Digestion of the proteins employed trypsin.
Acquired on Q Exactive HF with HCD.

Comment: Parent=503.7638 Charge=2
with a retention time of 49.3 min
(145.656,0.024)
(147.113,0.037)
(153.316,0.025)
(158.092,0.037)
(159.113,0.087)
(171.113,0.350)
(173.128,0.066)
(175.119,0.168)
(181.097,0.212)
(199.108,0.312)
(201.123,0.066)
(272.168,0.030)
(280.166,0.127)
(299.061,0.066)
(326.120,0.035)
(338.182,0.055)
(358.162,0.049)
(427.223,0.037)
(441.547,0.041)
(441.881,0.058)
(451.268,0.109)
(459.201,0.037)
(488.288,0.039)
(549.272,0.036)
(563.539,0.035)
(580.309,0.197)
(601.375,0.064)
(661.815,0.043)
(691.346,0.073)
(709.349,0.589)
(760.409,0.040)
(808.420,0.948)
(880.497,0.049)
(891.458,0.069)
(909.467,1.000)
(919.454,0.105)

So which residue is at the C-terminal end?
R = arginine.

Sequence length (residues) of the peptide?
It has 8 residues.

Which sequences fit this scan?
PTVEELYR
Reliability: 0.99
Other candidates: n/a

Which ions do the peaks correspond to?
[(158.092, "y1-NH3"), (171.113, "a2"), (173.128, "internal-TV-CO"), (175.119, "y1"), (181.097, "b2-H2O"), (199.108, "b2"), (201.123, "internal-TV"), (280.166, "b3-H2O"), (338.182, "y2"), (358.162, "internal-VEE"), (451.268, "y3"), (580.309, "y4"), (691.346, "y5-H2O"), (709.349, "y5"), (808.420, "y6"), (891.458, "y7-H2O"), (909.467, "y7")]